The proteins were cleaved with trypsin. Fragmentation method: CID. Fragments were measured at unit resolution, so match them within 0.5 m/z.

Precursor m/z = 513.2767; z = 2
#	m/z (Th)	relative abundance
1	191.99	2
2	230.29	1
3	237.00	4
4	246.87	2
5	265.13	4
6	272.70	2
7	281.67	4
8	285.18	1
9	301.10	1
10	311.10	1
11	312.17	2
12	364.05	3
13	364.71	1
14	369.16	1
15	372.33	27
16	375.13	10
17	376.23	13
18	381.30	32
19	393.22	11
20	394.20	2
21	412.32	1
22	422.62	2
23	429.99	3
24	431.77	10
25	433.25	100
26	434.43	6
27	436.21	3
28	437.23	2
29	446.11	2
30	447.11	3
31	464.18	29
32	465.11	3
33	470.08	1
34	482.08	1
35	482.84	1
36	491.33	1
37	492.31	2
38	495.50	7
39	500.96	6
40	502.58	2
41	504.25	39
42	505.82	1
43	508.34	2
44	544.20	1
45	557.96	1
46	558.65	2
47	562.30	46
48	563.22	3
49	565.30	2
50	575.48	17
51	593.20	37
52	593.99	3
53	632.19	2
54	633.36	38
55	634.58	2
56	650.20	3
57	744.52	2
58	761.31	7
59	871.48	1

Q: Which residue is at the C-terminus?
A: K = lysine.

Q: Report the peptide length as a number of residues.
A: Residues: 7.

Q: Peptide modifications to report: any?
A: Yep: a TMT 6/10/11-plex tag on K7.

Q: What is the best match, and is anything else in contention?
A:
  YTQAEGK[+229.1629], near certain, 99%

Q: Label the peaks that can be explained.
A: y1 at 376.23, y2 at 433.25, y3 at 562.30, y4 at 633.36, y5 at 761.31, y5++ at 381.30, y6++ at 431.77, b2 at 265.13, b3 at 393.22, b4 at 464.18, b5 at 593.20, b6 at 650.20, y5-H2O++ at 372.33, b3-H2O at 375.13, b4-H2O at 446.11, b4-NH3 at 447.11, b6-H2O at 632.19, a2 at 237.00, a4 at 436.21, parent-H2O++ at 504.25, b3 isotope at 394.20, y2 isotope at 434.43, b4 isotope at 465.11, y3 isotope at 563.22

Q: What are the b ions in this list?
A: b2, b3, b4, b5 and b6.